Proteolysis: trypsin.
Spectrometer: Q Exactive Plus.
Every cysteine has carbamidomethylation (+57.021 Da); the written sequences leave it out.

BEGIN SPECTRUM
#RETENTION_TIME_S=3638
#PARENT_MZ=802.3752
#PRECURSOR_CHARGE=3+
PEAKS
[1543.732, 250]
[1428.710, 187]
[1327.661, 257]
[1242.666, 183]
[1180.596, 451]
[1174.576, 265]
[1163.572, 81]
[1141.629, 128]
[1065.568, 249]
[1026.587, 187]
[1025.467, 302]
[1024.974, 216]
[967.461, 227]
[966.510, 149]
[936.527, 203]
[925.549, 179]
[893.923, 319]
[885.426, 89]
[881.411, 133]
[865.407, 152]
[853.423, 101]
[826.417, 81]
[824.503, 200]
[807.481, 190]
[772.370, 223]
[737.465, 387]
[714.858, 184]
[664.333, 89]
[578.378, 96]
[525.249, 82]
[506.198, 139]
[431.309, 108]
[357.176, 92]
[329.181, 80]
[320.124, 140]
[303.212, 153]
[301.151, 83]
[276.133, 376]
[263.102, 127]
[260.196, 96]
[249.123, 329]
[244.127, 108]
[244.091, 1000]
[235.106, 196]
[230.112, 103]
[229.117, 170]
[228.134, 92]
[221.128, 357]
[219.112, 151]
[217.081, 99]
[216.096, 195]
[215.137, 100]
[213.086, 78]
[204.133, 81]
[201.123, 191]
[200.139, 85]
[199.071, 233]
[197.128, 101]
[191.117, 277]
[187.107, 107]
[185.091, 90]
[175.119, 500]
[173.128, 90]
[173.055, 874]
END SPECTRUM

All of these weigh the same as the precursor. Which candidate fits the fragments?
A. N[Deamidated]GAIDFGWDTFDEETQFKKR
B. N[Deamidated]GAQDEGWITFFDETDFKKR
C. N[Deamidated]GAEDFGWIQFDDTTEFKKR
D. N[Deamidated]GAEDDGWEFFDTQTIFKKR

Answer: A, N[Deamidated]GAIDFGWDTFDEETQFKKR. b and y ions that find a matching peak: 21 for A, 6 for B, 6 for C and 6 for D.

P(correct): 0.98
Ions assigned:
mz,ion
173.055,b2
175.119,y1
199.071,internal-DT-H2O
201.123,internal-ID-CO
216.096,a3
217.081,internal-DT
221.128,internal-TF-CO
229.117,internal-ID
230.112,internal-TQ
235.106,internal-DF-CO
244.091,b3
249.123,internal-TF
263.102,internal-DF
276.133,internal-QF
303.212,y2
320.124,internal-DFG
329.181,a4
357.176,b4
431.309,y3
506.198,internal-DFGW
578.378,y4
664.333,y10^2
714.858,y11^2
772.370,y12^2
807.481,y6
865.407,y13^2
893.923,y14^2
936.527,y7
967.461,y15^2
1024.974,y16^2
1025.467,y16^2 iso1
1065.568,y8
1163.572,y9-NH3
1180.596,y9
1327.661,y10
1428.710,y11
1543.732,y12